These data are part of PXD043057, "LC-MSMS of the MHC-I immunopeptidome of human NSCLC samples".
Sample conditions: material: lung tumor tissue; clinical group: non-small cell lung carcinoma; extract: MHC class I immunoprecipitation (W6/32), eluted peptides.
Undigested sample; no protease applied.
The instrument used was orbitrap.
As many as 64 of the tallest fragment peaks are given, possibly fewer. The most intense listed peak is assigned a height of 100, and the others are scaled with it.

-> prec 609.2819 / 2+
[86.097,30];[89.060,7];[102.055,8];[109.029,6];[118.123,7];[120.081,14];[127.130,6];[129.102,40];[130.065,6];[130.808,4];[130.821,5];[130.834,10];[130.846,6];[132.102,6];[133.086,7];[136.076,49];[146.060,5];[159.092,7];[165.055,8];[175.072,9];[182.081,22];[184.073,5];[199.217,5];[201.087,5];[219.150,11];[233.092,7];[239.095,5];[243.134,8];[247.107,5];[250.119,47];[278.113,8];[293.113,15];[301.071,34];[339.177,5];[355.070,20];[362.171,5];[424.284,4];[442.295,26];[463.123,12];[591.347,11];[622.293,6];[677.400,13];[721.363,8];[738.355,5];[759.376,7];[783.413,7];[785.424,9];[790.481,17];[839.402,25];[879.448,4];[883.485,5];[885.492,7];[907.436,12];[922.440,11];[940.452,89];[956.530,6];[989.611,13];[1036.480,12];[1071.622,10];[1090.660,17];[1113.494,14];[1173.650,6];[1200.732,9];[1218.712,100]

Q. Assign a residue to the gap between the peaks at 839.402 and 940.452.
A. Gap: 101.050 | Match: threonine (T) | Residue mass: 101.048

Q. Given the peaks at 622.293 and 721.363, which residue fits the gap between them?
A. Difference 99.070, in line with valine (V) (residue mass 99.068).

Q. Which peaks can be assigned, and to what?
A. {"y7": 940.452, "immonium Y": 136.076, "a2": 250.119, "y6": 839.402, "y1": 182.081, "y2-H2O": 293.113, "b8": 1036.480, "b7": 907.436, "y7-H2O": 922.440, "immonium E": 102.055, "b6": 721.363, "b2": 278.113, "immonium W": 159.092, "b5": 622.293, "a7": 879.448}

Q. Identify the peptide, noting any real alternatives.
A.
- NYTSRVWEY	very strong
Probably co-isolated: KTAKLILERF [z=2] - y5 677.400, y6 790.481, y8 989.611, y9 1090.660